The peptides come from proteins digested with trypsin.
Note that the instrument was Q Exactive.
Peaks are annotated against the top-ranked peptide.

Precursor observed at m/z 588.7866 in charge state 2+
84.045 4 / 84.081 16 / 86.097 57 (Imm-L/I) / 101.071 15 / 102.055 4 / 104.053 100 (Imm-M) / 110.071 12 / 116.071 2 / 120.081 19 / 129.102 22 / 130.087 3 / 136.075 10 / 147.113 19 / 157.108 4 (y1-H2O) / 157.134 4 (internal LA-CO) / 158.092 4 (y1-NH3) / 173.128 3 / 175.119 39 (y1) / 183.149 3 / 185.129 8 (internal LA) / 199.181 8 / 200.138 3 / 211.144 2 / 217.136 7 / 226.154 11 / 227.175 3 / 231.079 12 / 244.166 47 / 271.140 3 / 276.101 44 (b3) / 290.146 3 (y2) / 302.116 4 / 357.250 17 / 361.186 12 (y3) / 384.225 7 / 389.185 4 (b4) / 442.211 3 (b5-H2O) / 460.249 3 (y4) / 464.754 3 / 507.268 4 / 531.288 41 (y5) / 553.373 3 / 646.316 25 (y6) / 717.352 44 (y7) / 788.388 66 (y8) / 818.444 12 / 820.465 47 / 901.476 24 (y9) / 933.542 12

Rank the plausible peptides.
SGMLAADAVADR
Probability correct: 99%
Other contenders: nothing close

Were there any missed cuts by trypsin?
Zero.

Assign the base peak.
The peak at m/z 104.053 belongs to Imm-M, i.e. the immonium ion of methionine.

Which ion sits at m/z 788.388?
That's y8 at m/z 788.388, in other words the last 8 residues (AADAVADR), charge 1+.

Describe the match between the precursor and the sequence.
Compared with the calculated m/z (588.7875), the error amounts to -1.5 ppm.